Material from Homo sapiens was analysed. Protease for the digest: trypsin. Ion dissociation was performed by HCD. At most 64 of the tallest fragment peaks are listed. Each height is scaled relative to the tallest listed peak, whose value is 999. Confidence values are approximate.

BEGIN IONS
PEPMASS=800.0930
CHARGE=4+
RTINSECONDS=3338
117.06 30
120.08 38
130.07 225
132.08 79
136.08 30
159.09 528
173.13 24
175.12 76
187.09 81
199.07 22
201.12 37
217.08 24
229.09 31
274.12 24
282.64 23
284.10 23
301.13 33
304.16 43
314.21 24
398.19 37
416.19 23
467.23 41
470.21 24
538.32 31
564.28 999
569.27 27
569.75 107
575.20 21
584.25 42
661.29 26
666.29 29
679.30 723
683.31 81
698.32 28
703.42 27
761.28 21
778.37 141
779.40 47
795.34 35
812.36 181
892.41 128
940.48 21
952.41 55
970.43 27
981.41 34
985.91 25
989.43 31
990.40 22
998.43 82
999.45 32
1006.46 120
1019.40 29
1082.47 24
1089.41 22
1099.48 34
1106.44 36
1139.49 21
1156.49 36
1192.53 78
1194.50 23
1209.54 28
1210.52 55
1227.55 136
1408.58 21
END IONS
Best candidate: NPWGEVEWTGAWSDSSSEWNNVDPYER
Certainty: near certain
Monoisotopic mass: 3196.3435 Da
Error: -0.2 ppm
Share of listed intensity explained: 78%
Backbone bonds with an ion: 17 of 26
Protein: Calpain-1 catalytic subunit (CAPN1, P07384)
Organism: Homo sapiens
Neutral mass: 3196.343 Da
Order not fixed by the main ion series: N1-W3, G4-E5, G10-A11, W12-S17
Assignments: 136.08 imm Y; 159.09 imm W; 175.12 y1; 199.07 SE-H2O internal; 217.08 SE internal; 229.09 NN internal; 274.12 WS internal; 282.64 y4++; 301.13 WN internal; 304.16 y2; 398.19 b3; 416.19 WTGA internal; 467.23 y3; 470.21 PWGE internal; 564.28 y4; 569.27 PWGEV internal; 584.25 b5; 661.29 y10++; 666.29 b6-NH3; 679.30 y5; 683.31 b6; 698.32 PWGEVE internal; 778.37 y6; 795.34 b7-NH3; 812.36 b7; 892.41 y7; 981.41 b8-NH3; 985.91 y16++; 989.43 y8-NH3; 998.43 b8; 1006.46 y8; 1082.47 b9-NH3; 1099.48 b9; 1139.49 b10-NH3; 1192.53 y9; 1209.54 b11-H2O; 1210.52 b11-NH3; 1227.55 b11